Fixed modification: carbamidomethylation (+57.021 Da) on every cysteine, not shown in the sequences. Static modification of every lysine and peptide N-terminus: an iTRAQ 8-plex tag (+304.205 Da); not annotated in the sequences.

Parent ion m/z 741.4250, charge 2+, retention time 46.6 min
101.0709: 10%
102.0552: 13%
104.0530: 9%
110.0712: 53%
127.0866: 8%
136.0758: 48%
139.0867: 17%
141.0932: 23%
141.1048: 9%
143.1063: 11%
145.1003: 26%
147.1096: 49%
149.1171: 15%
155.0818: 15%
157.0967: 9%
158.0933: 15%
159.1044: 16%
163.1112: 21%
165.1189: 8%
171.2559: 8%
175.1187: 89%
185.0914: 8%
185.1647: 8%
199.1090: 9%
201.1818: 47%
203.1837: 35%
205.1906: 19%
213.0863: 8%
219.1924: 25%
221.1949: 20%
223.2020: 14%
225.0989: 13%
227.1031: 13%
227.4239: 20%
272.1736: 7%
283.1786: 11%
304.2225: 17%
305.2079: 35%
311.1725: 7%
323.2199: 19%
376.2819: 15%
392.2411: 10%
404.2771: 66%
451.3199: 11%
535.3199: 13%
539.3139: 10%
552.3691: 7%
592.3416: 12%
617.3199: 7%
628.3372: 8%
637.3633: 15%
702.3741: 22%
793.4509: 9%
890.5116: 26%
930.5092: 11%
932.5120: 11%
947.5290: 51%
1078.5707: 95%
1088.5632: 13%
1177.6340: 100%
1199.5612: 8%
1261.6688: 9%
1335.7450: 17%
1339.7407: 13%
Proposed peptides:
  VMGPGVSYLVR (prob. 0.99)
Elemental formula: C60[13C]7H112N17[15N]O17S
Monoisotopic mass: 1480.8379 Da
Error: -1.6 ppm
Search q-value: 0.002
From protein: SHC-transforming protein 1 (SHC1, A0A8C2Y073)
Neutral mass: 1480.835 Da
Order taken from the database: G5-V6, Y8-V10
Peaks accounted for: 175.1187 [y1]; 637.3633 [y5]; 793.4509 [y7]; 890.5116 [y8]; 947.5290 [y9]; 1078.5707 [y10]; 404.2771 [b1]; 535.3199 [b2]; 592.3416 [b3]; 932.5120 [b7]; 158.0933 [y1-17]; 930.5092 [y9-17]; 376.2819 [a1]; 311.1725 [GPGV internal]; 104.0530 [immonium M]; 136.0758 [immonium Y]

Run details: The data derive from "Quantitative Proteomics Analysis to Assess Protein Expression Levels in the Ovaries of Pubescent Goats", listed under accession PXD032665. The sample derives from Capra hircus. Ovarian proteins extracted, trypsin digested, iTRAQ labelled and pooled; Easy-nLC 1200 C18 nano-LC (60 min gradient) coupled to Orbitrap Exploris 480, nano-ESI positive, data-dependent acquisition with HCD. Recorded for this sample: strain: Anhui white goat; material: ovary; itraq mix: prepubertal and pubertal ovaries. Protease used: trypsin.